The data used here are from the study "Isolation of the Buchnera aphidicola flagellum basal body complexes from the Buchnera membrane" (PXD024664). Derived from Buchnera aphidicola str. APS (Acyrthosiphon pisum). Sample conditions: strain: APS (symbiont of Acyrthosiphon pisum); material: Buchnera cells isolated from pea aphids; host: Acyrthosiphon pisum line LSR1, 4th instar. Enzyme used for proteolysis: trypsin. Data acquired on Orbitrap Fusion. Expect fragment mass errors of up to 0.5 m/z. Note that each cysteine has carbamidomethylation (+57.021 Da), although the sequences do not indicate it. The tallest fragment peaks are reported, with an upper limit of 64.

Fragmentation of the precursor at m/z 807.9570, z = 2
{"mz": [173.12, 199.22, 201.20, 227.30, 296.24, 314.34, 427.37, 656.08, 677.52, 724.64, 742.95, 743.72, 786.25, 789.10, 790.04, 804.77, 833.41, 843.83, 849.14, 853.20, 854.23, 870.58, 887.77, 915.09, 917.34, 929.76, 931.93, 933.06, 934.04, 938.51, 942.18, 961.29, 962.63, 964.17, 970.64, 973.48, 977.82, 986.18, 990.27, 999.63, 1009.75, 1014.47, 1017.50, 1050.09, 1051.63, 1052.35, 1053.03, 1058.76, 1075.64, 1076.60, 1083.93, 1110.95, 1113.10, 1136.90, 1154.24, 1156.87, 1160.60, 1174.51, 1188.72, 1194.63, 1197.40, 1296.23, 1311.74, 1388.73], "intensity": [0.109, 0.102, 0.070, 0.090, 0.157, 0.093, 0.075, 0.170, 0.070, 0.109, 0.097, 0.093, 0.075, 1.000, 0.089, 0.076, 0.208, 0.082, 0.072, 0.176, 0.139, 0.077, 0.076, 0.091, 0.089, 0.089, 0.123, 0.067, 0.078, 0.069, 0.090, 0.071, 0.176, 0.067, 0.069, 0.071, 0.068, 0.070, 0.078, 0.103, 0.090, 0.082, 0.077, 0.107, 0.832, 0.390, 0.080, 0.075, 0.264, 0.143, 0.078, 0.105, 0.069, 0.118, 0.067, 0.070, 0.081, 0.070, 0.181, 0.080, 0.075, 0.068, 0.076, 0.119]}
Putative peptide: ILSILLENESGALSR
Est. probability: 99%
Formula: C70H123N19O24
Theoretical neutral mass: 1613.8988 Da
Precursor error: +0.4 ppm
Bond coverage: 6 of 14
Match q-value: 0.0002
Order not shown by the fragments: N8-R15
Assigned peaks: 199.22 = a2, 227.30 = b2, 296.24 = b3-18, 314.34 = b3, 427.37 = b4, 833.41 = y8, 962.63 = y9, 1075.64 = y10, 1076.60 = y10 isotope, 1188.72 = y11, 1388.73 = y13